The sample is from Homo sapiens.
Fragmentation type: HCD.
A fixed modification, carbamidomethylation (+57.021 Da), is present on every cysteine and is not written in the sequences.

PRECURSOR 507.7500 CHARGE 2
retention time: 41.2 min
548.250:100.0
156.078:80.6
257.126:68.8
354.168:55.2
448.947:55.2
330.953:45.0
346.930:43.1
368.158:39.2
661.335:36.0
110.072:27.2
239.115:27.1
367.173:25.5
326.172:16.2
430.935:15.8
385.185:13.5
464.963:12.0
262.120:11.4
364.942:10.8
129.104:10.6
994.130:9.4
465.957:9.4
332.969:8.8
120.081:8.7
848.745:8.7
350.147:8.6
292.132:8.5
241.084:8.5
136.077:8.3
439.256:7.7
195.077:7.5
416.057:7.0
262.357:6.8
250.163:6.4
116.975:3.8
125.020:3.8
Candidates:
1. [-17.0265]-QEILYQTH [fairly confident]
Molecular formula: C46H67N11O15
Calculated mass: 1013.4818 Da
Precursor error: +3.6 ppm
Bonds covered: 6 of 7
Species: Homo sapiens
Annotation: y4 (548.250); y1 (156.078); y2 (257.126); b3 (354.168); y3-17 (368.158); y5 (661.335); H immonium (110.072); y2-18 (239.115); y3-18 (367.173); a3 (326.172); y3 (385.185); YQ internal (292.132); b2 (241.084); Y immonium (136.077)